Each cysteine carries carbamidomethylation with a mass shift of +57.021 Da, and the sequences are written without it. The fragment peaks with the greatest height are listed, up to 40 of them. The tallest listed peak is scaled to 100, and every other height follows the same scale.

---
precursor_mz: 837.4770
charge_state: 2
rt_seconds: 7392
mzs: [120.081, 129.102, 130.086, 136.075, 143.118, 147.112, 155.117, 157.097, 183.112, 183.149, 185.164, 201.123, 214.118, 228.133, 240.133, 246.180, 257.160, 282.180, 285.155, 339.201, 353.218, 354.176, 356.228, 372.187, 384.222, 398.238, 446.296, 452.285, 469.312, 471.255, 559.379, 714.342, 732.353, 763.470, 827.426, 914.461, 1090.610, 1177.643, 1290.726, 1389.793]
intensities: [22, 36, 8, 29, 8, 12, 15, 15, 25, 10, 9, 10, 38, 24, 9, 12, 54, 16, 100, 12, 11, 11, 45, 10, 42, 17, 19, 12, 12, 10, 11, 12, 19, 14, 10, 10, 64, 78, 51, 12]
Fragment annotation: 147.112: y1 +K, 246.180: y2 +V, 446.296: y4 +SI, 559.379: y5 +L, 763.470: y7 +GF, 1090.610: y10 +PTE, 1177.643: y11 +S, 1290.726: y12 +I, 1389.793: y13 +V, 157.097: b2 +GV, 214.118: b3 +G, 285.155: b4 +A, 384.222: b5 +V, 130.086: y1-NH3, 129.102: a2, 257.160: a4, 356.228: a5, 183.112: int IS-H2O, 201.123: int IS, 228.133: int VGA, 120.081: Imm-F
Ranking:
  GVGAVISPTEGFLSIVK, 99%
PTMs: none | Calculated mass: 1672.9400 Da | Share of listed intensity explained: 74% | Bond coverage: 11 of 16

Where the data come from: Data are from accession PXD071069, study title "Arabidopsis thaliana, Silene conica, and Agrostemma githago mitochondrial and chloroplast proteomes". Recorded for this sample: organism: Arabidopsis thaliana; strain: Col-0; material: purified chloroplasts from rosette leaves; time: about 9 weeks after sowing; medium: potting mix, short day (10 h light); extract: PreOmics iST lysis, S-trap tryptic digest. Cleaved with trypsin. The mass spectrometer used was Q Exactive HF, with HCD as the fragmentation method.